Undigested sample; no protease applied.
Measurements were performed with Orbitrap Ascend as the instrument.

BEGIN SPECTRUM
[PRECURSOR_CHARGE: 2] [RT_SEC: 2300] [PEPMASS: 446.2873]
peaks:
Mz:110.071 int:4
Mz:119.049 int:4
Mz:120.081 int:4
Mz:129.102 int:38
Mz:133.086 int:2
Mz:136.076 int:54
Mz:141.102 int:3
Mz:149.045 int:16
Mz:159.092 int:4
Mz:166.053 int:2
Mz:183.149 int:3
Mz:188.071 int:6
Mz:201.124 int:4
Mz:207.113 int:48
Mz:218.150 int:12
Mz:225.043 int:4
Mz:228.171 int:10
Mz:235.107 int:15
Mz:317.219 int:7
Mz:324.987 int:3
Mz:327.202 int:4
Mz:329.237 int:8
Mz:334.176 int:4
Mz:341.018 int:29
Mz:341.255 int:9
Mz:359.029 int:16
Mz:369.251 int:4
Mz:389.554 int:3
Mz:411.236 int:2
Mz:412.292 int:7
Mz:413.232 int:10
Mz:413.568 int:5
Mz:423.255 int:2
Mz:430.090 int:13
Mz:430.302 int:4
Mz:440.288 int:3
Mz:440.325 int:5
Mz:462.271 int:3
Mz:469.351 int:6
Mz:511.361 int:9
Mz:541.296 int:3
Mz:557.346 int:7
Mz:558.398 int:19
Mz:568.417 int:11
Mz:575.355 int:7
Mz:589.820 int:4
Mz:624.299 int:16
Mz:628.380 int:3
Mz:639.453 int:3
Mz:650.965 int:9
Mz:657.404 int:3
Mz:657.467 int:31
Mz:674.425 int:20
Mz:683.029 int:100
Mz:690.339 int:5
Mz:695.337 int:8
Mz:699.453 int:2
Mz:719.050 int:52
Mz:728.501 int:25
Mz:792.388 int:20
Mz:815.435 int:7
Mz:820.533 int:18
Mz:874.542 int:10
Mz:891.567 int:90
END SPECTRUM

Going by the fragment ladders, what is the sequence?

The uncharged mass of the precursor at m/z 446.2873 (2+) is 890.560 Da.

Starting from water plus a proton (19.018), the y series reads from the C-terminus:
y2 218.150: +199.132 = a mass that would fit A + K
y3 317.219: +99.069 = V
y4 430.302: +113.083 = L/I
y5 558.398: +128.096 = K
y6 657.467: +99.069 = V
y7 728.501: +71.034 = A
How far from the last y ion to MH+? 163.07 = Y

For the b series, read from the N-terminus and start from a proton (1.007):
b2 235.107: +234.100 = a mass that would fit A + Y, or F + S, or H + P
b3 334.176: +99.069 = V
b4 462.271: +128.095 = K
b5 575.355: +113.084 = L/I
b6 674.425: +99.070 = V
From the last b ion to the whole peptide (MH+ - H2O): 199.13 = a mass that would fit A + K

From these steps alone: YAVKLV<gap 199.132>. L = Leu or Ile.

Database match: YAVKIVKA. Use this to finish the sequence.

KA accounts for the 199.132 gap (calc. 199.132).
The whole peptide comes to 890.559 Da, against 890.560 measured.

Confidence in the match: 99%
Ions assigned: 136.076 immonium Y, 201.124 y2-NH3, 207.113 a2, 218.150 y2, 235.107 b2, 317.219 y3, 329.237 y6++, 334.176 b3, 341.255 int(VKI), 412.292 y4-H2O, 430.302 y4, 440.325 int(VKIV), 462.271 b4, 469.351 int(KIVK), 557.346 b5-H2O, 558.398 y5, 575.355 b5, 657.467 y6, 674.425 b6, 728.501 y7, 891.567 prec